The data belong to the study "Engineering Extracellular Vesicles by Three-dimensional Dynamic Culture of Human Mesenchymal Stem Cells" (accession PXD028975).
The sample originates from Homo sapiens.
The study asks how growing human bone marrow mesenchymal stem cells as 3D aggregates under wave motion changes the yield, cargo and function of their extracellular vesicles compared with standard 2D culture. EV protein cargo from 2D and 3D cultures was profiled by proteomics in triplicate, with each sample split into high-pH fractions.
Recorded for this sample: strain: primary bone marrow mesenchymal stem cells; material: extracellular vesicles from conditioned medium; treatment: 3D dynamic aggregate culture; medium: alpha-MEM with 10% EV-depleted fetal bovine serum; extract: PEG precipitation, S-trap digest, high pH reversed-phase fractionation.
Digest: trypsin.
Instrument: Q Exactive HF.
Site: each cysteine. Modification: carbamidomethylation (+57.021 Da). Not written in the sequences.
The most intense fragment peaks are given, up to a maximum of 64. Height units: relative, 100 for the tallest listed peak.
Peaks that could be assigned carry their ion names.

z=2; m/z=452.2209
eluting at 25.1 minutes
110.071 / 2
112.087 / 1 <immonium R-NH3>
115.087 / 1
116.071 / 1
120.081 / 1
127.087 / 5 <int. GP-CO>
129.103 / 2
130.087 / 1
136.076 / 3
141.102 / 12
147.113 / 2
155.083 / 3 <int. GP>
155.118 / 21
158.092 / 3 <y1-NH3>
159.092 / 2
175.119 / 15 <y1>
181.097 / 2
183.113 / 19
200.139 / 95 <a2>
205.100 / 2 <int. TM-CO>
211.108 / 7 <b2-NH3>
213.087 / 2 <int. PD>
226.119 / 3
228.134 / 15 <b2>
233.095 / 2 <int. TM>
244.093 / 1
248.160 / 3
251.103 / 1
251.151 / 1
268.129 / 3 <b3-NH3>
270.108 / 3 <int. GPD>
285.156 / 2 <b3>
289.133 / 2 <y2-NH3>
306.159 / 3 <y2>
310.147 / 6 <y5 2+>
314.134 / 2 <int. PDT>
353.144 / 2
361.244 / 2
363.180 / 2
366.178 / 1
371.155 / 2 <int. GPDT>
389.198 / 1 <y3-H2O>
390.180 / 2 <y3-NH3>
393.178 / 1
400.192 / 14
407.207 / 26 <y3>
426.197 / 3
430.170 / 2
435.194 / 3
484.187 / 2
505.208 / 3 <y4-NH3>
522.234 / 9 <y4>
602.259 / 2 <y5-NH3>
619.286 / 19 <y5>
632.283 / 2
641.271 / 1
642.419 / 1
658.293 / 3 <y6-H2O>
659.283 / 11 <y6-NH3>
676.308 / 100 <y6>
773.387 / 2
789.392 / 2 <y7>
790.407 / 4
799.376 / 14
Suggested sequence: NIGPDTMR [99%]
Elemental formula: C36H62N12O13S | Theoretical neutral mass: 902.4280 Da | Cleavages seen: 7 of 7 | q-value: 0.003 | Protein's organism: Homo sapiens | Precursor neutral mass: 902.427 Da | Order not fixed by the main ion series: none